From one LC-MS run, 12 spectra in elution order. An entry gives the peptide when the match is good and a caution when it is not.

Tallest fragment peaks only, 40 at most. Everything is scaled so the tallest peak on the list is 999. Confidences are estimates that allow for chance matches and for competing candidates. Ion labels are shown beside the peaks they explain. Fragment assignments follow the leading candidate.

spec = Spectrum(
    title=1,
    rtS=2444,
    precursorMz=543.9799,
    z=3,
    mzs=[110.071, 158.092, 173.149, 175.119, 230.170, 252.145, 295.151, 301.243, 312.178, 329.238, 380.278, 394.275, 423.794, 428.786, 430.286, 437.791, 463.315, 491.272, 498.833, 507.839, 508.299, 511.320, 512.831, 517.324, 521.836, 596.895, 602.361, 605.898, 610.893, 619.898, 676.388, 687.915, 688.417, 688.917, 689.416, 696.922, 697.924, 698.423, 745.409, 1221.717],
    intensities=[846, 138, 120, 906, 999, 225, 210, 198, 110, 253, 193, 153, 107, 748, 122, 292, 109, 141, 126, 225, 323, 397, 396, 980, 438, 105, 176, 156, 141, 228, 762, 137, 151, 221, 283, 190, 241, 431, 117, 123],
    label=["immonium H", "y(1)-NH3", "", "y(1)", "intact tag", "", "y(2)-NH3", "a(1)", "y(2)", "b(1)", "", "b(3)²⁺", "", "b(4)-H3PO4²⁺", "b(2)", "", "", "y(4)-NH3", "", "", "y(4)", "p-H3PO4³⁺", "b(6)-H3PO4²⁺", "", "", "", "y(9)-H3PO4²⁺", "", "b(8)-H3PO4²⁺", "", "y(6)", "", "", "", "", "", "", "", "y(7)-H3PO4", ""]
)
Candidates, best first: {"[TMT6plex]-VTK[TMT6plex]S[Phospho]PAPVHR": "99%"}
Precursor mass error: +0.6 ppm
Bonds covered: 7 of 9
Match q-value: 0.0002
From protein: Eukaryotic translation initiation factor 4E transporter (EIF4ENIF1, Q9NRA8)

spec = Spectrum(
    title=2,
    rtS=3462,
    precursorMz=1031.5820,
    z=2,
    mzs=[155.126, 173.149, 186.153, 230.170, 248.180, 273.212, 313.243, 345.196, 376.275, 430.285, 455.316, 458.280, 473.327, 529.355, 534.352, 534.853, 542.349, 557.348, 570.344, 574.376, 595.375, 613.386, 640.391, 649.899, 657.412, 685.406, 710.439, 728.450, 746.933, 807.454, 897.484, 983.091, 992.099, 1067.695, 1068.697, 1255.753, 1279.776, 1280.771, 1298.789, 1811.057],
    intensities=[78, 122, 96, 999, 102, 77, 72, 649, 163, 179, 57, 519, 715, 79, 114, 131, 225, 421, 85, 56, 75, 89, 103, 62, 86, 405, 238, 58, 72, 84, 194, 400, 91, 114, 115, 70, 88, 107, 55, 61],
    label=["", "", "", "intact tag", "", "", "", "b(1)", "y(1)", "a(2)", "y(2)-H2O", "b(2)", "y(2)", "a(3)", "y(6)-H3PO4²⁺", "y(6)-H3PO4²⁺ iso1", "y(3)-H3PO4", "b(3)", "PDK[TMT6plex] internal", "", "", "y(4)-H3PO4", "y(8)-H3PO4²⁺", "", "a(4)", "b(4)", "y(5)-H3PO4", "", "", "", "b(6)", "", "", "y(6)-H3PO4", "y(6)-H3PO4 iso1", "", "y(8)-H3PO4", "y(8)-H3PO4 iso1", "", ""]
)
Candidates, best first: {"[TMT6plex]-DLVQPDK[TMT6plex]PAS[Phospho]PK[TMT6plex]": "99%"}
Precursor mass error: +0.7 ppm
Bonds covered: 7 of 11
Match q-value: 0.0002
From protein: Zinc finger CCCH domain-containing protein 14 (ZC3H14, Q6PJT7)

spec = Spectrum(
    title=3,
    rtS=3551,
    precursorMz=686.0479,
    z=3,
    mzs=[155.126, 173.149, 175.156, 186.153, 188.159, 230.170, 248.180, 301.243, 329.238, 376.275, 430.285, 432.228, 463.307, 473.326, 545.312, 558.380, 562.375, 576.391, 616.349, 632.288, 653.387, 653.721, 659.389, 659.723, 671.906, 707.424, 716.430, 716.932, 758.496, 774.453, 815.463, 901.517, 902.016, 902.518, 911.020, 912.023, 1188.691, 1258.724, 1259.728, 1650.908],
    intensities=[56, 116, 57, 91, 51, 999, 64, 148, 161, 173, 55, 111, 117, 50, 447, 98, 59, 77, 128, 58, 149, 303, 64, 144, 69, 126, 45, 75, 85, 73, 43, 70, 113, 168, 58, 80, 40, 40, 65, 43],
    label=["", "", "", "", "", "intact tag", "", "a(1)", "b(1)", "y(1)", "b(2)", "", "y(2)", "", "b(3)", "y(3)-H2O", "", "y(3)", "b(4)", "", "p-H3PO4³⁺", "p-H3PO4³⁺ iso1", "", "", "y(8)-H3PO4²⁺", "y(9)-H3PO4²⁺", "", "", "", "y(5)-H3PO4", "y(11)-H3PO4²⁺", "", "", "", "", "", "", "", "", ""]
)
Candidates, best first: {"[TMT6plex]-VTDAPNK[TMT6plex]S[Phospho]EISK[TMT6plex]": "98%"}
Precursor mass error: -0.1 ppm
Bonds covered: 7 of 11
From protein: C-Jun-amino-terminal kinase-interacting protein 4 (SPAG9, O60271)

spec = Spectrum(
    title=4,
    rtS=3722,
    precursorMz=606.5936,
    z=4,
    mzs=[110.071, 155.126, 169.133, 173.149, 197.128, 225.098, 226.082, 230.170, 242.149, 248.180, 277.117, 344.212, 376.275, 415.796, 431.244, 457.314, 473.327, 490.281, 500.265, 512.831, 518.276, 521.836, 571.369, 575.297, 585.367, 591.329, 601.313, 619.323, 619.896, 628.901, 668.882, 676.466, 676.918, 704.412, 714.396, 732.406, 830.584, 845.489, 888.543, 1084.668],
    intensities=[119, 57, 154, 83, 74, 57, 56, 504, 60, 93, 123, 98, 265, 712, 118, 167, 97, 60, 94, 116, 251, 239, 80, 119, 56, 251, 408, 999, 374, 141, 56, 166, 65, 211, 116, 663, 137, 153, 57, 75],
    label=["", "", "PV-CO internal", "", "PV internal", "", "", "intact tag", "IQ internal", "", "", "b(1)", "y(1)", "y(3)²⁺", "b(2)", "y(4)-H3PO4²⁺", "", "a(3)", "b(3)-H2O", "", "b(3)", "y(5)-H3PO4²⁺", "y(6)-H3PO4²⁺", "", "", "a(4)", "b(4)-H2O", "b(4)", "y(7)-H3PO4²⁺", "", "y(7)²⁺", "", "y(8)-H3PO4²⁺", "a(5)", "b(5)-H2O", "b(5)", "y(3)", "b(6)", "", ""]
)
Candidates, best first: {"[TMT6plex]-NSSTIIQNPVET[Phospho]PK[TMT6plex]K[TMT6plex]": "99%"}
Precursor mass error: +0.5 ppm
Bonds covered: 9 of 14
From protein: Coilin (COIL, P38432)

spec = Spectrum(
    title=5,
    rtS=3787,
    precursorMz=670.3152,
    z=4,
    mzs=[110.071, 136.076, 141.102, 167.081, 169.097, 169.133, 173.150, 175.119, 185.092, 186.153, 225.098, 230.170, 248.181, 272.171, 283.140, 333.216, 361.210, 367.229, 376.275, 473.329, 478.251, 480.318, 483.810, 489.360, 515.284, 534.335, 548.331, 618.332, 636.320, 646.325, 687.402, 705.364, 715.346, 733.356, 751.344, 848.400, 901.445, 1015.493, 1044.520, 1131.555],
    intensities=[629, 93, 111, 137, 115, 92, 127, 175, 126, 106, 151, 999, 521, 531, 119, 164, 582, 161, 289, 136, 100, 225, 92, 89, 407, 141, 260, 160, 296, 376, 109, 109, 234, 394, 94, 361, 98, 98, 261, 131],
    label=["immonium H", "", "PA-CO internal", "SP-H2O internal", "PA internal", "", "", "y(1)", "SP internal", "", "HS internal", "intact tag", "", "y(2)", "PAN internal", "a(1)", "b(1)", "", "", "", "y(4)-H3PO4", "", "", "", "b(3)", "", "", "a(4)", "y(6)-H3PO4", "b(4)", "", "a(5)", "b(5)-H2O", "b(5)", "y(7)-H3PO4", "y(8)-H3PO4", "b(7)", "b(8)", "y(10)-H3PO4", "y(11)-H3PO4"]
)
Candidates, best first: {"[TMT6plex]-MPGMSPANPSLHSPVPDASHS[Phospho]PR": "95%"}
Precursor mass error: -1.0 ppm
Bonds covered: 8 of 22
From protein: Mediator of RNA polymerase II transcription subunit 14 (MED14, O60244)

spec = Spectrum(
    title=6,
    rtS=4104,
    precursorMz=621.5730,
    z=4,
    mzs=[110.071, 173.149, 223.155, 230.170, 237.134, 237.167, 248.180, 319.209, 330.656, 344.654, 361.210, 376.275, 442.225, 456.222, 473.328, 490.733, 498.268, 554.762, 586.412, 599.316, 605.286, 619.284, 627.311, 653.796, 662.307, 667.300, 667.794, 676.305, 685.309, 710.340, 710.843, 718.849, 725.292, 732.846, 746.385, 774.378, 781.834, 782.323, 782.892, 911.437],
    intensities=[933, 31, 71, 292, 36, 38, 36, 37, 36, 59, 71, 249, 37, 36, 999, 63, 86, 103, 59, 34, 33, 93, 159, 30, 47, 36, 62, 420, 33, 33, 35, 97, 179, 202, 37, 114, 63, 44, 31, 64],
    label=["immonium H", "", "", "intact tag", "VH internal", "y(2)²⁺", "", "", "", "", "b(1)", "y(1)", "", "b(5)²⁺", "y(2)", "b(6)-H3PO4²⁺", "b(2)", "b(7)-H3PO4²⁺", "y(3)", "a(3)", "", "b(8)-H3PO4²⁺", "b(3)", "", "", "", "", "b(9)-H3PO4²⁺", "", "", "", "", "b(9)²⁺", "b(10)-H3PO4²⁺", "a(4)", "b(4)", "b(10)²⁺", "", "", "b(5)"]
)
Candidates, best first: {"[TMT6plex]-MHEFHS[Phospho]QENLVVHIPK[TMT6plex]": "99%"}
Precursor mass error: +1.2 ppm
Bonds covered: 10 of 15
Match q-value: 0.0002
From protein: StAR-related lipid transfer protein 13 (STARD13, Q9Y3M8)

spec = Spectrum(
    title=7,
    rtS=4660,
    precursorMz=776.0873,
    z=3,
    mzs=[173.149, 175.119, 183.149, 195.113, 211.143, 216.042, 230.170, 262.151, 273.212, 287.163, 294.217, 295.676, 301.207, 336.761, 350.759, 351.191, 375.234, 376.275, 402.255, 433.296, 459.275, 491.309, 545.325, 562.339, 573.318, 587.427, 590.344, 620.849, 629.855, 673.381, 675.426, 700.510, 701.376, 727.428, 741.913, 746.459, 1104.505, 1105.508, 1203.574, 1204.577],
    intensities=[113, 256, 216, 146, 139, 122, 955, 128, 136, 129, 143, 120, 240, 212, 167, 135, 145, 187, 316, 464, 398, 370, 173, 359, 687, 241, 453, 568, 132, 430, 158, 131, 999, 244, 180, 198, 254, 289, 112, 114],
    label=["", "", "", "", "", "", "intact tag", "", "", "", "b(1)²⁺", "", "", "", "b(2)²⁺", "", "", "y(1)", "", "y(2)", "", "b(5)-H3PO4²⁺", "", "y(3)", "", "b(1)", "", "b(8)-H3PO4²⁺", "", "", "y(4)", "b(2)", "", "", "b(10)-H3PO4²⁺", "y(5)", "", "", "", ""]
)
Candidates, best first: {"[TMT6plex]-K[TMT6plex]LPS[Phospho]DSGDLEALEGK[TMT6plex]": "95%"}
Precursor mass error: -1.6 ppm
Bonds covered: 7 of 14
From protein: Ribosome quality control complex subunit NEMF (NEMF, O60524)

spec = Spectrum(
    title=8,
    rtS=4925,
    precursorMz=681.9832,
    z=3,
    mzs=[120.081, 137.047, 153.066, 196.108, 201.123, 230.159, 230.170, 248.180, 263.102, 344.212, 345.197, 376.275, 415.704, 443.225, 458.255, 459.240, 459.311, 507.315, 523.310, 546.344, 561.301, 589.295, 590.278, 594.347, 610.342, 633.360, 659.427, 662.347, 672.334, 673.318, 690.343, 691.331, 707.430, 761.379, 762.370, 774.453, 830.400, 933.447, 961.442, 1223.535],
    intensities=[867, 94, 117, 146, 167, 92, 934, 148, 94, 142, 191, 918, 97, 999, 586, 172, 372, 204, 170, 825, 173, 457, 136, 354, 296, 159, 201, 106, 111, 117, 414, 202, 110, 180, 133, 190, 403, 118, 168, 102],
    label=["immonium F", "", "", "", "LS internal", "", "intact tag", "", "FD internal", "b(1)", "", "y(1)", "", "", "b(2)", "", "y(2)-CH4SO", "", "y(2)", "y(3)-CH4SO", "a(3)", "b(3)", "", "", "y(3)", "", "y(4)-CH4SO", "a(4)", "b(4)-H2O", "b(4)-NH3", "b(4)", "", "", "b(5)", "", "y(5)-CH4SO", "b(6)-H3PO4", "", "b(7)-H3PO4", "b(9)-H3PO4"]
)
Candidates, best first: {"[TMT6plex]-NNMTAS[Phospho]MFDLSM[Oxidation]K[TMT6plex]": "60%", "[TMT6plex]-NNMTAS[Phospho]M[Oxidation]FDLSMK[TMT6plex]": "35%"}
The fragments leave the site open.

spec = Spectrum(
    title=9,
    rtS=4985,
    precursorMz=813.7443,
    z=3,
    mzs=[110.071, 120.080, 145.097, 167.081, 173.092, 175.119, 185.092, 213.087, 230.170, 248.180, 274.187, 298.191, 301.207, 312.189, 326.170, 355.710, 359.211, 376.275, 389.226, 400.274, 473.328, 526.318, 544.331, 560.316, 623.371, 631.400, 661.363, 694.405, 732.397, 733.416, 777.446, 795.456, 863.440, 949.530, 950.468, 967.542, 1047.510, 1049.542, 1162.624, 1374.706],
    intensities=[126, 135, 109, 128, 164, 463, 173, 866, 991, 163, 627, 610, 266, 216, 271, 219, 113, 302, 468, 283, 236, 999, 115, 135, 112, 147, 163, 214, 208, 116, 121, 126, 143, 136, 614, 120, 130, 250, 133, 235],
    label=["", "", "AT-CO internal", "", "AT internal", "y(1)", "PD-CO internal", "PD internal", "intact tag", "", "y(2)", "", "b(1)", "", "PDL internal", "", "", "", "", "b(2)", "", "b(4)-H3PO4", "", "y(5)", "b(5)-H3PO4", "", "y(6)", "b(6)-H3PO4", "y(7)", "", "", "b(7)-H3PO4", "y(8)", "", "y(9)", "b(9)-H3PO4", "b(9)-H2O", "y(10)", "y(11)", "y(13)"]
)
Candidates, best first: {"[TMT6plex]-AVGS[Phospho]PATATPDLVSMATTQGVR": "90%", "[TMT6plex]-AVGSPAT[Phospho]ATPDLVSMATTQGVR": "10%"}
The fragments leave the site open.
Precursor mass error: +1.3 ppm
Bonds covered: 12 of 21
From protein: E1A-binding protein p400 (EP400, Q96L91)

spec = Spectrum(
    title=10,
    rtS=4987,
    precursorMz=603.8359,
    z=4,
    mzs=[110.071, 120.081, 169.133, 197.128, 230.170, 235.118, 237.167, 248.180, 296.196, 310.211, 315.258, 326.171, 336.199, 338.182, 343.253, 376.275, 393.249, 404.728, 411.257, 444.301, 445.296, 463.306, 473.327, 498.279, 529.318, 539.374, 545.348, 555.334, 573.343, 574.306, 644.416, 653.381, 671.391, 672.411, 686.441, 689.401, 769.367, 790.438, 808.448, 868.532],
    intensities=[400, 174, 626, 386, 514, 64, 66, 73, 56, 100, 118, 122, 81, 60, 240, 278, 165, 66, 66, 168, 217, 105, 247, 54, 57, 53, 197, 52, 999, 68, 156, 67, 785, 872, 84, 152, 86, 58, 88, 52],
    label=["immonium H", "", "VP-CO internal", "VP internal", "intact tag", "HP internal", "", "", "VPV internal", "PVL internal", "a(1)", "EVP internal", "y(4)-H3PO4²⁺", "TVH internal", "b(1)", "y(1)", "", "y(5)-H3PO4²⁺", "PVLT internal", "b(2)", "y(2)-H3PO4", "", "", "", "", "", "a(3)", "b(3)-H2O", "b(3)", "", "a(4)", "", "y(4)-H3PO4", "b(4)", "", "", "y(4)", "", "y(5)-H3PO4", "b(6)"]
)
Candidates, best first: {"[TMT6plex]-LTEVPVEPVLTVHPES[Phospho]K[TMT6plex]": "99%"}
Precursor mass error: +1.1 ppm
Bonds covered: 7 of 16
From protein: Pinin (PNN, Q9H307)

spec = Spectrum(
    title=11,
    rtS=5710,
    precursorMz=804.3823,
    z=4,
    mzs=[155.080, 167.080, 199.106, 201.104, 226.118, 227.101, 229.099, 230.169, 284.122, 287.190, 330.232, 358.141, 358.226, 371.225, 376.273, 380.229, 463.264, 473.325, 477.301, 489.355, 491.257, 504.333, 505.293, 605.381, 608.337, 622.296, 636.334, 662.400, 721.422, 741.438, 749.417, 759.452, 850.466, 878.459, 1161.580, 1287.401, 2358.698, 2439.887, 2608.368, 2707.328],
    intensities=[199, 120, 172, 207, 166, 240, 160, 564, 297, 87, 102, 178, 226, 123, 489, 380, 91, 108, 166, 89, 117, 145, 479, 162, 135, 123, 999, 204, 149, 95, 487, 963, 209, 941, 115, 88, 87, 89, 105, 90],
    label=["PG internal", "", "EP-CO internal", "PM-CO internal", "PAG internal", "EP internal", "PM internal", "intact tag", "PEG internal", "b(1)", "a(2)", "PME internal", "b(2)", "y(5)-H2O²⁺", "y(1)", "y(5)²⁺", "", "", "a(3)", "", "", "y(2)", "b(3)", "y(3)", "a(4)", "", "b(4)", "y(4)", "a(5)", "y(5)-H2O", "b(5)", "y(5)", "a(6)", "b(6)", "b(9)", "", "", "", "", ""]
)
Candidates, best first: {"[TMT6plex]-GAFMLEPEGMS[Phospho]PMEPAGVSPMPGTQK[TMT6plex]": "55%", "[TMT6plex]-GAFMLEPEGMSPMEPAGVS[Phospho]PMPGTQK[TMT6plex]": "35%"}
The fragments leave the site open.
From protein: Condensin-2 complex subunit H2 (NCAPH2, Q6IBW4)

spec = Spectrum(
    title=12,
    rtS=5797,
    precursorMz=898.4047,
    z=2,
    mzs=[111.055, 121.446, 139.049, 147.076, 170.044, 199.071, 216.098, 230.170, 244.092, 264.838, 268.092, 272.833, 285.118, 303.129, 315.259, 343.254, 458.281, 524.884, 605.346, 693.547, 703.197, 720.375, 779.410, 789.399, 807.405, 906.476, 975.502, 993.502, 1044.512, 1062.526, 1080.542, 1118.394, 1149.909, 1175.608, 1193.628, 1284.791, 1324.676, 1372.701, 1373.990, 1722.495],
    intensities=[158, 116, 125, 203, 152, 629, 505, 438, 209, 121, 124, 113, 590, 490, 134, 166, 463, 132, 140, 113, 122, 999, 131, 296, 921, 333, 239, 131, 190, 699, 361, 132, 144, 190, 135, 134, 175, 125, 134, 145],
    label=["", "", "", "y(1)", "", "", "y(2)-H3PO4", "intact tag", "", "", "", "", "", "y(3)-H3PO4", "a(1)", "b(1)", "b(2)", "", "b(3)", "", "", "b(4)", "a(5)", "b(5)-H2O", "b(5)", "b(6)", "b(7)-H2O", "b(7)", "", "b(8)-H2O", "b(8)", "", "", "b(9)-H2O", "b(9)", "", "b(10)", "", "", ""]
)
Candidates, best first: {"[TMT6plex]-IDFDSVSSIMASS[Phospho]Q": "90%", "[TMT6plex]-IDFDSVSSIMAS[Phospho]SQ": "5%"}
The fragments leave the site open.
Precursor mass error: -0.1 ppm
Bonds covered: 11 of 13
From protein: Eukaryotic translation initiation factor 3 subunit K (EIF3K, Q9UBQ5)

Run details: Organism of origin: Homo sapiens. The sample: strain: HuCCT1; material: biliary tract cancer cells; extract: IMAC phosphopeptide enrichment. Digestion: trypsin. Acquired on Q Exactive.